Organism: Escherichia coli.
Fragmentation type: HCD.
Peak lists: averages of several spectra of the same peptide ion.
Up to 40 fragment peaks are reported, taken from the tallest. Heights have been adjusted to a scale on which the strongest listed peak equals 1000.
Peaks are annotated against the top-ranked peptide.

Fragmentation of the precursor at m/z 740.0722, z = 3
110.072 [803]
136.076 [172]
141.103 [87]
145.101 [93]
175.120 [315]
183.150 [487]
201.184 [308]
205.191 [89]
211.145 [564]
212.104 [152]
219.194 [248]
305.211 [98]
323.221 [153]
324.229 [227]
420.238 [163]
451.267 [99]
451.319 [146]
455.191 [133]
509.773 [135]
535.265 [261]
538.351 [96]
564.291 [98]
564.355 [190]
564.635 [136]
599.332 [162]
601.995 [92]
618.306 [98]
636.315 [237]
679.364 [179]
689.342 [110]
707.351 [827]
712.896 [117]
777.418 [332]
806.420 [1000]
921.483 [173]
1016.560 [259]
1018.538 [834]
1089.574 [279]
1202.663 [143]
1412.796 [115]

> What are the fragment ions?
[(175.12, "y1 +R"), (451.27, "y3 +YL"), (564.36, "y4 +I"), (921.48, "y7 +NQD"), (1018.54, "y8 +P"), (509.77, "y8²⁺"), (1089.57, "y9 +A"), (1202.66, "y10 +L"), (1412.80, "y12 +PL"), (420.24, "b1 +[+304.2054]-D"), (535.27, "b2 +D"), (636.32, "b3 +T"), (707.35, "b4 +A"), (806.42, "b5 +V"), (1016.56, "b7 +PL"), (618.31, "b3-H2O"), (689.34, "b4-H2O"), (679.36, "a4"), (183.15, "int(PL-CO)"), (211.15, "int(PL)"), (212.10, "int(PN)"), (324.23, "int(PLL)"), (455.19, "int(PNQD)"), (136.08, "Y immonium"), (305.21, "intact tag")]

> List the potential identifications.
#1 [+304.2054]-DDTAVPLLAPNQDIYLR, 0.99